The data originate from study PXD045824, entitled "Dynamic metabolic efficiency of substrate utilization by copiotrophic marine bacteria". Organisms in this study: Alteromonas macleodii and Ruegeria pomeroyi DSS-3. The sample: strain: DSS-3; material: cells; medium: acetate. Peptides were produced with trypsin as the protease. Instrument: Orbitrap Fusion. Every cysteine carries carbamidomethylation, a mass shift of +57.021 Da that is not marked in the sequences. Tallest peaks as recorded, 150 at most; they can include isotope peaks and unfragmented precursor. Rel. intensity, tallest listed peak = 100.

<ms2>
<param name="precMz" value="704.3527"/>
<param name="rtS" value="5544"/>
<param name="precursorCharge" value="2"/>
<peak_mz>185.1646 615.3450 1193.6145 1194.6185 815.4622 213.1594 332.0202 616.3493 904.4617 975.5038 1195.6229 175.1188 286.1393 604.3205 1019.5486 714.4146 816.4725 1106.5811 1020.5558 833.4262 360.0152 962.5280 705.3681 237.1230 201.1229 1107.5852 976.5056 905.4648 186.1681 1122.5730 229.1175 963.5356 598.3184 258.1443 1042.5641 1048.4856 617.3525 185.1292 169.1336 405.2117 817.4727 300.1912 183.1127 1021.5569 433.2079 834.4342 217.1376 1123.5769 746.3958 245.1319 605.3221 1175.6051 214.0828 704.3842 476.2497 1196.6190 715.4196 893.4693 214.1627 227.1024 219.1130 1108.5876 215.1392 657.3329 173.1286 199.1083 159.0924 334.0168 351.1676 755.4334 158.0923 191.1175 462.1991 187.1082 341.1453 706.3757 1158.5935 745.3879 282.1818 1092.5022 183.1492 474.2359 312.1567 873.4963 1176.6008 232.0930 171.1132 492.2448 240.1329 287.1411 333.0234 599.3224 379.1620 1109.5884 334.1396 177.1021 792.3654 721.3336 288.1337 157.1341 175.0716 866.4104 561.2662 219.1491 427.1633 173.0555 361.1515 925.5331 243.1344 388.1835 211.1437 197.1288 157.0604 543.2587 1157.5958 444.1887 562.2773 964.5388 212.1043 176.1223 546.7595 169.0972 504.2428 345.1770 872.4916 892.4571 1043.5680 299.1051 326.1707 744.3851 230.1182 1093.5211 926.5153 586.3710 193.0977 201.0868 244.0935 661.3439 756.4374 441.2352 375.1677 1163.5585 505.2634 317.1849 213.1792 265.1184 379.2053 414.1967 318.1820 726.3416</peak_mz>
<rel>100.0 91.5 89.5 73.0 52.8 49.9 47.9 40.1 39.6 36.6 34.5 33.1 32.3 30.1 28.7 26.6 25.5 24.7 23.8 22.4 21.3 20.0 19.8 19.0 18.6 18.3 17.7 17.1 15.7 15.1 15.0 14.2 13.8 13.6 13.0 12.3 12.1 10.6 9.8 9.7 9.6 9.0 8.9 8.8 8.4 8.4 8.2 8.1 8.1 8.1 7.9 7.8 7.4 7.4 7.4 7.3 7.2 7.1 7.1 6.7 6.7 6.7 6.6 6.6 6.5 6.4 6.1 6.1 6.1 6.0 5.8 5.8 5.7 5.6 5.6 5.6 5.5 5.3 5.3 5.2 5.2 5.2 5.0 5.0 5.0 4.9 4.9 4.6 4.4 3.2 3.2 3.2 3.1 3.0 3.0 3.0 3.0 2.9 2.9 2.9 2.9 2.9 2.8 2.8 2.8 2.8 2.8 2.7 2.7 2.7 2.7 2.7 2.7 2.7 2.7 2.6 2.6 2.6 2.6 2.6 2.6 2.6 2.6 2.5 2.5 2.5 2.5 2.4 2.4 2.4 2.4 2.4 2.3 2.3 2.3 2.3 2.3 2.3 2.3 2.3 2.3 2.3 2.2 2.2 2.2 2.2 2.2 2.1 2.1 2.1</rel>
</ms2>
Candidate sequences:
- DGLFAAQTPQGFR | 0.99
Molecular formula: C63H94N18O19
Theoretical neutral mass: 1406.6943 Da
Error: -2.4 ppm
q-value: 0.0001
Protein match: Bifunctional enzyme IspD/IspF (ispDF, Q5LRN5)
Residues: 149-161
Precursor neutral mass: 1406.691 Da
Order not shown by the fragments: D1-G2, Q7-T8, P9-Q10, G11-F12
Peak assignments:
904.4617: y8
975.5038: y9
175.1188: y1
286.1393: b3
604.3205: y5
833.4262: y7
976.5056: y9 13C
905.4648: y8 13C
1122.5730: y10
258.1443: a3
433.2079: b4
834.4342: y7 13C
1123.5769: y10 13C
605.3221: y5 13C
476.2497: a5
158.0923: y1-NH3
287.1411: b3 13C
173.0555: b2
176.1223: y1 13C
504.2428: b5
379.2053: y3
Another precursor seems to contribute: LVSSGFTVPLTER, charge 2, m/z 703.39; its peaks: b2 213.1594, b3 300.1912, y3 405.2117, y5 615.3450, y6 714.4146, y7 815.4622, y8 962.5280, y9 1019.5486, y10 1106.5811, y11 1193.6145